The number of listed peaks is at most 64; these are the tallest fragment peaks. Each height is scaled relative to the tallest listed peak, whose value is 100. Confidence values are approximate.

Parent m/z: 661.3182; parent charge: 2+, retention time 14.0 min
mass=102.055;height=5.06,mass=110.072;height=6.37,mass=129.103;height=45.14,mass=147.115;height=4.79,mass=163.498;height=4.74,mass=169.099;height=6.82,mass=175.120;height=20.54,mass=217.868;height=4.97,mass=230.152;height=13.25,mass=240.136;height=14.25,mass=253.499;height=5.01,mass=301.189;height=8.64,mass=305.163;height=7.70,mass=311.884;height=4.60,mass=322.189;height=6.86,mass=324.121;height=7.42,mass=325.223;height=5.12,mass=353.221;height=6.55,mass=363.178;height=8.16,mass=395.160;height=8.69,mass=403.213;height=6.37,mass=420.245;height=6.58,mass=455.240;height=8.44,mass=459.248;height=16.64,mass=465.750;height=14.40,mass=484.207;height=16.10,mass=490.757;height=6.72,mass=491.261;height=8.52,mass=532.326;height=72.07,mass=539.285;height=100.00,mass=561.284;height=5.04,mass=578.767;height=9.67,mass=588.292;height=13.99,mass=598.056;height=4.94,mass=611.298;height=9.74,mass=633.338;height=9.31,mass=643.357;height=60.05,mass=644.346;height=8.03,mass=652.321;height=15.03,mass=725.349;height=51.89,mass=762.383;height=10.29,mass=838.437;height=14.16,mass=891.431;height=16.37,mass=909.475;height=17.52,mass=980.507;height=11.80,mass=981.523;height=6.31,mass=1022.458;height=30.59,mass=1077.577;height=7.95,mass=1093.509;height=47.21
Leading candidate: EDPAAIHEHRF (0.99)
Elemental formula: C58H84N18O18
Calculated mass: 1320.6211 Da
Precursor mass error: +0.6 ppm
Bond coverage: 8 of 10
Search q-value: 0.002
Cleavage: one end was not made by the enzyme
Assignments: a1 = 102.055, Imm-H = 110.072, int. PA = 169.099, int. PAA = 240.136, y2-NH3 = 305.163, y2 = 322.189, b3-H2O = 324.121, int. PAAI = 353.221, y5 2+ = 363.178, b4-H2O = 395.160, y7 2+ = 455.240, y3 = 459.248, b5 = 484.207, y8 2+ = 490.757, y9 2+ = 539.285, y4 = 588.292, p-H2O 2+ = 652.321, y5 = 725.349, y6 = 838.437, y7 = 909.475, y8 = 980.507

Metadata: The sample was sourced from Desulfofundulus sp. TPOSR. The study asks which enzymes a newly isolated thermophilic sulfate reducer uses to oxidise methanol, since its methyl transferase operon is incomplete. Cells were grown with sulfate and methanol, ethanol or lactate as electron donor, in medium with or without cobalt and vitamin B12, and whole-cell proteomes were compared by label-free quantification. Sample details: strain: TPOSR (DSM 110707); genome: GCF_011393055.1; material: cells; treatment: lactate (20 mM) as electron donor; time: mid-exponential phase. Digestion of the proteins employed trypsin. Instrument and fragmentation method: Orbitrap Exploris 480, HCD.